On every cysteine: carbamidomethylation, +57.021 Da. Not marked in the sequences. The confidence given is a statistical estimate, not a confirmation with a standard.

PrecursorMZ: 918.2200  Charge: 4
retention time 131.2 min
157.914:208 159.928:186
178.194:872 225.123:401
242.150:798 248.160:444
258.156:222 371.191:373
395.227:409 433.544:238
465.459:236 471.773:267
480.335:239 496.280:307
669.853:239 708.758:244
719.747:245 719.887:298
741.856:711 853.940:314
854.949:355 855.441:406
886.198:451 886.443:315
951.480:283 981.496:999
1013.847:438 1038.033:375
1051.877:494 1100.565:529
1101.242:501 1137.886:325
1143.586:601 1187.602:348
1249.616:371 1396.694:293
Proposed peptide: IQEFIHRPSMQDLLWVTRPLMQNGGPETFTK, good, 90%
PTMs: none | Intensity explained: 49% | Species: Homo sapiens | Precursor neutral mass: 3668.851 Da | Order not fixed by the main ion series: I1-Q2, F4-I5, H6-D12, W15-E27, T30-K31
Assignments: 248.160 [y2], 395.227 [y3], 496.280 [y4], 981.496 [y17++], 1038.033 [y18++], 1013.847 [y26+++], 1100.565 [y28+++], 1143.586 [y29+++], 242.150 [b2], 371.191 [b3], 741.856 [b12++], 854.949 [b14++], 225.123 [b2-NH3], 258.156 [internal-TR]

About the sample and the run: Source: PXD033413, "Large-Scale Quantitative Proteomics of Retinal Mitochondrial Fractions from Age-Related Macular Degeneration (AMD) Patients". The sample analysed here came from Homo sapiens. Recorded for this sample: material: retinal pigment epithelium, organelle-enriched fraction; clinical group: early AMD (Minnesota Grading System stage 2). For digestion, trypsin was used. What were the spectra measured on? Orbitrap Fusion Lumos.